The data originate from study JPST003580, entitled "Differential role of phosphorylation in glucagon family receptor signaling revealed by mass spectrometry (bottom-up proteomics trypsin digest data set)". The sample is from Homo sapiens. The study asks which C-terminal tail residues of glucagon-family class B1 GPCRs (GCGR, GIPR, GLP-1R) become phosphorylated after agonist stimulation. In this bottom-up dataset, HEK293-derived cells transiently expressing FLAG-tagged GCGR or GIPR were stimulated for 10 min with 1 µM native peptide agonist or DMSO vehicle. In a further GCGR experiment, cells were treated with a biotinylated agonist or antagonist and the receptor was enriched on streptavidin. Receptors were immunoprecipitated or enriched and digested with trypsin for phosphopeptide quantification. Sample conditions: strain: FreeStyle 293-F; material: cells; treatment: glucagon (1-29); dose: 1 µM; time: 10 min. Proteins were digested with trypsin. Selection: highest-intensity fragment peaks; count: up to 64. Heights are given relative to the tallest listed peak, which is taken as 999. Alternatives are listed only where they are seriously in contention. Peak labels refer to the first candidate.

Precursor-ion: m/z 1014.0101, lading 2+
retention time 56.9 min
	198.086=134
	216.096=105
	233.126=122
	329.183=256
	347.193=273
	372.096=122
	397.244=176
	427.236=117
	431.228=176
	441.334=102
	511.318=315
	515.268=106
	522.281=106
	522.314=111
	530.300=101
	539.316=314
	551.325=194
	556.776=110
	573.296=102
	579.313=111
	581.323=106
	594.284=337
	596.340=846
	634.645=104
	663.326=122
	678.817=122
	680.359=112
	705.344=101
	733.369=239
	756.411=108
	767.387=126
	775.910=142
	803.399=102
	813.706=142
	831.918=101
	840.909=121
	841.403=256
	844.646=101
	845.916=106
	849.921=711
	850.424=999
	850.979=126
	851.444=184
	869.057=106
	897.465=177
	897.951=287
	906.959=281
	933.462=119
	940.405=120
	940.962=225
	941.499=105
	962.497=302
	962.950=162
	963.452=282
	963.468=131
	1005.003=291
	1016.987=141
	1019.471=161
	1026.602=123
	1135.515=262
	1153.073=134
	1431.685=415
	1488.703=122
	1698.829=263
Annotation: 347.193 y(3), 1019.471 y(9), 1431.685 y(13), 1488.703 y(14), 1698.829 y(16), 849.921 y(16)^2, 963.468 y(18)^2, 216.096 b(2), 329.183 b(3), 539.316 b(5), 596.340 b(6), 767.387 b(15)^2, 840.909 b(16)^2, 897.465 b(17)^2, 940.962 b(18)^2, 841.403 y(16)-NH3^2, 897.951 y(17)-NH3^2, 198.086 b(2)-H2O, 579.313 b(6)-NH3, 831.918 b(16)-H2O^2, 1005.003 precursor-H2O^2, 850.424 y(16)^2 isotope
Peptide: TNLPLGPSIDTHGETFLSQ
Conf.: near certain, 99%
Modified residues: none
Formula: C89H139N23O31
Precursor error: +2.4 ppm
Intensity explained: 50%
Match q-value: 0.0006
Protein: Exocyst complex component 5 (EXOC5, O00471)
Protein positions: 395-413
Species: Homo sapiens
Neutral mass: 2026.006 Da
Termini: one end was not made by the enzyme
Order taken from the database: P4-L5, P7-D10, T11-T15